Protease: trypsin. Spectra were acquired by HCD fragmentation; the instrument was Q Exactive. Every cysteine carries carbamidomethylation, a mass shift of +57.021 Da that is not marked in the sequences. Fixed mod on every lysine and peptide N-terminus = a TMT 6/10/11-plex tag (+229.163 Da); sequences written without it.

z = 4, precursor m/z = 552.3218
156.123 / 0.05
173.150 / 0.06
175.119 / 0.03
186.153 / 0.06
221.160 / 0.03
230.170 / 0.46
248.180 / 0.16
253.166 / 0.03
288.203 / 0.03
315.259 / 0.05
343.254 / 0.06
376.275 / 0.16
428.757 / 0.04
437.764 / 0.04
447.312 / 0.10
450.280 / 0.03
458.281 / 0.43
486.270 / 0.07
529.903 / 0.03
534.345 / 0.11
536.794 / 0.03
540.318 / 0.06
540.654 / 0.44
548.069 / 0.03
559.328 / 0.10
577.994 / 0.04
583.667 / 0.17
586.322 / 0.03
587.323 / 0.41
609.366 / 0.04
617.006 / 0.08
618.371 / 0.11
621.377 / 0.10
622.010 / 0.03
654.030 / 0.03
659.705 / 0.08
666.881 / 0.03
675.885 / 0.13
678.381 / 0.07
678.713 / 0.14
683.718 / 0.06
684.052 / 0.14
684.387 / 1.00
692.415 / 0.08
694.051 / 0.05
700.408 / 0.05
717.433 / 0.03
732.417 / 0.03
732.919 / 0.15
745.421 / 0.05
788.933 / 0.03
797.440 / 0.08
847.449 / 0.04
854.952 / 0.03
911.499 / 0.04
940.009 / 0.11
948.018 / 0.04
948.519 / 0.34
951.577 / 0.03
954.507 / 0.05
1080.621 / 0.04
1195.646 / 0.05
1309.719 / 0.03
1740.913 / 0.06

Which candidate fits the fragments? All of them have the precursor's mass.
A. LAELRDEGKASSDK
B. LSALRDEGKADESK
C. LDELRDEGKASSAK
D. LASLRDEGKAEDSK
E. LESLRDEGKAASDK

C - LDELRDEGKASSAK.

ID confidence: 99%
Assigned peaks:
y1	376.275
y2	447.312
y3	534.345
y4	621.377
y5	692.415
y8++	618.371
y9++	675.885
y11+++	540.654
y12+++	583.667
y13+++	622.010
b1	343.254
b2	458.281
b3	587.323
b4	700.408
b5++	428.757
b6++	486.270
y8-H2O++	609.366
y9-H2O++	666.881
y10-NH3++	745.421
b6-NH3	954.507
a1	315.259
a3	559.328
prec-NH3++++	548.069
tag ion	230.170